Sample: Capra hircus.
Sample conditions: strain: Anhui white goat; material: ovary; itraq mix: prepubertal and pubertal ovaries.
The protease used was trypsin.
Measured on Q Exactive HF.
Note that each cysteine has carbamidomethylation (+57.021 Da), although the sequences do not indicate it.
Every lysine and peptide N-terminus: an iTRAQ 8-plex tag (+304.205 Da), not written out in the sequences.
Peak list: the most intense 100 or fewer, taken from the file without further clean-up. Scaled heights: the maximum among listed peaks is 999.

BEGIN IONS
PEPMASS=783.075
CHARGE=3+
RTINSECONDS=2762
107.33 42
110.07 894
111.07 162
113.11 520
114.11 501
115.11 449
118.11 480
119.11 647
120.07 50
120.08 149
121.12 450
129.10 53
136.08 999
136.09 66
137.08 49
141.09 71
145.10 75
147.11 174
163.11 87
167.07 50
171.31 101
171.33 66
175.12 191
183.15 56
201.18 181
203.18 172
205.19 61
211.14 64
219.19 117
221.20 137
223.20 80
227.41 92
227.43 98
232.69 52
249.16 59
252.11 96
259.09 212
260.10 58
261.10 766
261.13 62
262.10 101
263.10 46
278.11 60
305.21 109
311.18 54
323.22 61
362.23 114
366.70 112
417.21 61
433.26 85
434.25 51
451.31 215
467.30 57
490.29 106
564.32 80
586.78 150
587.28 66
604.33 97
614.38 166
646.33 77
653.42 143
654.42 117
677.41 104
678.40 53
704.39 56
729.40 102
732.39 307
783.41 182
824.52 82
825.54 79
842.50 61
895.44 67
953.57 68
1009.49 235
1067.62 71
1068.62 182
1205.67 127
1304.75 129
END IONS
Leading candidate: GAGNQYNYIGYLDYK
Reliability: confident
Not ruled out: none close
Modified residues: only the fixed ones; Explained intensity: 46%; Bond coverage: 11 of 14; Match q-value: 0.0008; Residues the ladder does not order: Y8-Y11
Labelled peaks:
113.11	tag reporter
114.11	tag reporter
115.11	tag reporter
118.11	tag reporter
119.11	tag reporter
121.12	tag reporter
136.08	Y immonium
137.08	Y immonium 13C
305.21	cleaved tag
362.23	b1+
433.26	b2+
451.31	y1+
490.29	b3+
604.33	b4+
614.38	y2+
704.39	a5+
729.40	y3+
732.39	b5+
842.50	y4+
895.44	b6+
1009.49	b7+